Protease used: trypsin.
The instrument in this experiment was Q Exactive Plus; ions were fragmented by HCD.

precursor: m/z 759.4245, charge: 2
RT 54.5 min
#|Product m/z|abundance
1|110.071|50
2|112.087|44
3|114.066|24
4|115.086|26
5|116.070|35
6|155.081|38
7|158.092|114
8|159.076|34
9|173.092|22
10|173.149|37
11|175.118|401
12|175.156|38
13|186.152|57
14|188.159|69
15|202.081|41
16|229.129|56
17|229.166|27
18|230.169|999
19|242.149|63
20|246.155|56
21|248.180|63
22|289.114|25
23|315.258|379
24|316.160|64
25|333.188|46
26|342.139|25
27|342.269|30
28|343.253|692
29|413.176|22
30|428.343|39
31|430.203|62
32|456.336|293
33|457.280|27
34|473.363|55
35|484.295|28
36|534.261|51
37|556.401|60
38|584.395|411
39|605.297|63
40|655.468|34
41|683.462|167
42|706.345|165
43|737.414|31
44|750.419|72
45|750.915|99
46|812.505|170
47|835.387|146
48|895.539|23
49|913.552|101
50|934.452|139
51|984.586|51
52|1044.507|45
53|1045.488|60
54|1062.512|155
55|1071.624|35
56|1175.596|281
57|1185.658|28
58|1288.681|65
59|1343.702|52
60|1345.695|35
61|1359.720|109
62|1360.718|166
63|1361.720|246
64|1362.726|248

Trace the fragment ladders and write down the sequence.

The neutral mass of the precursor (m/z 759.4245, 2+) is 1516.834 Da.

y ladder from the C-terminus, baseline water + proton = 19.018:
y1 175.118: +156.100 = R
y2 246.155: +71.037 = A
y3 333.188: +87.033 = S
y5 534.261: +201.073 = a gap that may be N + S (this step gives no order)
y6 605.297: +71.036 = A
y7 706.345: +101.048 = T
y8 835.387: +129.042 = E
y9 934.452: +99.065 = V
y10 1062.512: +128.060 = Q
y11 1175.596: +113.084 = L/I
End of the y ladder to MH+: 342.25 = L/I with the terminal +229.16

b-ion ladder, read starting at the N-terminus, from a single proton (1.007):
b1 343.253: +342.246 = L/I with the terminal +229.16
b2 456.336: +113.083 = L/I
b3 584.395: +128.059 = Q
b4 683.462: +99.067 = V
b5 812.505: +129.043 = E
b6 913.552: +101.047 = T
b7 984.586: +71.034 = A
b8 1071.624: +87.038 = S
b9 1185.658: +114.034 = N
Step from the last b ion to MH+ less water: 314.17 = a gap that this step does not resolve

The spectrum is assigned to (+229.16)-LLQVETASNSAR, calculated mass 1516.841 Da. Caveat: nothing in these steps tells L from I.

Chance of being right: 99%
Explained peaks: imm. R-NH3 112.087; int TA-H2O 155.081; y_1-NH3 158.092; int AS 159.076; int TA 173.092; y_1 175.118; int SN 202.081; y_2-NH3 229.129; intact tag 230.169; int LQ 242.149; y_2 246.155; int SNS 289.114; a_1 315.258; y_3-NH3 316.160; y_3 333.188; b_1 343.253; a_2 428.343; y_4-NH3 430.203; b_2 456.336; y_5 534.261; a_3 556.401; b_3 584.395; y_6 605.297; a_4 655.468; b_4 683.462; y_7 706.345; precursor-H2O++ 750.419; precursor-NH3++ 750.915; b_5 812.505; y_8 835.387; b_6-H2O 895.539; b_6 913.552; y_9 934.452; b_7 984.586; y_10-H2O 1044.507; y_10-NH3 1045.488; y_10 1062.512; b_8 1071.624; y_11 1175.596; b_9 1185.658